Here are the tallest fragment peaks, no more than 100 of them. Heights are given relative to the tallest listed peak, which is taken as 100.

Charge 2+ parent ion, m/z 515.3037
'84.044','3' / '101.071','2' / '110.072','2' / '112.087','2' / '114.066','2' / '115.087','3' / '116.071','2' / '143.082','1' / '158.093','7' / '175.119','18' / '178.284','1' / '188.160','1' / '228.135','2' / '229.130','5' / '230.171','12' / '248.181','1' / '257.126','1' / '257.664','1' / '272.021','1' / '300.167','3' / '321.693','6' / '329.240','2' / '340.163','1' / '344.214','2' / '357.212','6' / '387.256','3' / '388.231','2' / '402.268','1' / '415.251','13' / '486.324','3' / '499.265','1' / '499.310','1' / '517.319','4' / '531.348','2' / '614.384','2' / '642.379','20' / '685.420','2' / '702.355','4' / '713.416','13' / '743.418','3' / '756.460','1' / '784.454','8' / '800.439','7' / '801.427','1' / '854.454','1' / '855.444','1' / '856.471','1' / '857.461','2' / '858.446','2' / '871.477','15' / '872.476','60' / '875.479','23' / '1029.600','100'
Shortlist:
  [TMT6plex]-GGAVQAAAR: very high, 99%
Chemical formula: C40[13C]4H77N14[15N]O13
Monoisotopic mass: 1028.5930 Da
Precursor error: -0.1 ppm
Share of listed intensity explained: 58%
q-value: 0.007
Source protein: THO complex subunit 4 (Alyref, O08583)
Identified fragments:
84.044,Imm-Q-17
101.071,Imm-Q
112.087,Imm-R-17
158.093,y1-17
175.119,y1
228.135,internal-GAV
229.130,y2-17
230.171,whole tag
300.167,y3-17
344.214,b2
387.256,a3
388.231,y4
415.251,b3
499.265,y5-17
614.384,a5
642.379,b5
685.420,a6
713.416,b6
743.418,y8
756.460,a7
784.454,b7
1029.600,precursor

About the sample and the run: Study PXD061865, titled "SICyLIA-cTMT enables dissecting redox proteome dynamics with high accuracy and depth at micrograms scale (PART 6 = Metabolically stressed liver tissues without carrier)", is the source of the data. Species sampled: Mus musculus. This study develops SICyLIA-TMT, which labels reduced and reversibly oxidized cysteines with light and heavy iodoacetamide and multiplexes samples with TMT, to quantify cysteine oxidation and protein levels together. This part measures liver tissue from leptin-deficient obese ob/ob mice and lean wild-type mice without a carrier channel, with all samples mixed in one TMT set. Liver lysed in SDS buffer with light IAA; reversible oxidations reduced with DTT and alkylated with heavy IAA; TCA precipitation, Lys-C/trypsin digestion, TMT labelling, high-pH reverse-phase fractionation, nano-LC-MS/MS on Orbitrap Fusion Lumos; MaxQuant. Protease: trypsin. Spectrometer: Orbitrap Fusion Lumos. The software merged each recognised isotope cluster into one peak at charge 1.